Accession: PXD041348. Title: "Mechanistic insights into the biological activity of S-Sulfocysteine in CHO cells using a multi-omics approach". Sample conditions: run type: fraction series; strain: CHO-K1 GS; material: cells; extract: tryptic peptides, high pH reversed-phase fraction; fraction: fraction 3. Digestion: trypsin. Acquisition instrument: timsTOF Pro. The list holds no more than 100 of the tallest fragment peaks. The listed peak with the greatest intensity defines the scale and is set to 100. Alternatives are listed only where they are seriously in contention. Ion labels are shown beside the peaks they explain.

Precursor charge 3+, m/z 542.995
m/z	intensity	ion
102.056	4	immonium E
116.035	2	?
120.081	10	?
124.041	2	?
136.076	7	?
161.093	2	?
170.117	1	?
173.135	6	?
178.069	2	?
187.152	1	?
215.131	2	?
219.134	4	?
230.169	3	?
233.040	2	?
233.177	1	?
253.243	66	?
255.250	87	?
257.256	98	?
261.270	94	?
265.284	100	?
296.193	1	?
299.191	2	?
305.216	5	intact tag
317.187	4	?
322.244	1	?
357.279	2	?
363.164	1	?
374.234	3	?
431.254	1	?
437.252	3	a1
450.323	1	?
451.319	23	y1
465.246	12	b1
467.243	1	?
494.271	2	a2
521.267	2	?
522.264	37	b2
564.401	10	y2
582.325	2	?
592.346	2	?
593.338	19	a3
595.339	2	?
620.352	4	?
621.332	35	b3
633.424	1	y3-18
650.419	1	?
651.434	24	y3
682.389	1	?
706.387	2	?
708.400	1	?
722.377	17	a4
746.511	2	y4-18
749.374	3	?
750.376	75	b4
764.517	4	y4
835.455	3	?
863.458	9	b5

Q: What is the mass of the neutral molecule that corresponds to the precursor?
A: 1625.963 Da, where the mass equals 3 times (m/z − 1.00728).

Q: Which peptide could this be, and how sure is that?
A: [TMTpro]-C[Carbamidomethyl]GVEIISLK[TMTpro] [firm]

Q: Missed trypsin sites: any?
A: It has none.

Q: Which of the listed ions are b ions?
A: b1, b2, b3, b4 and b5.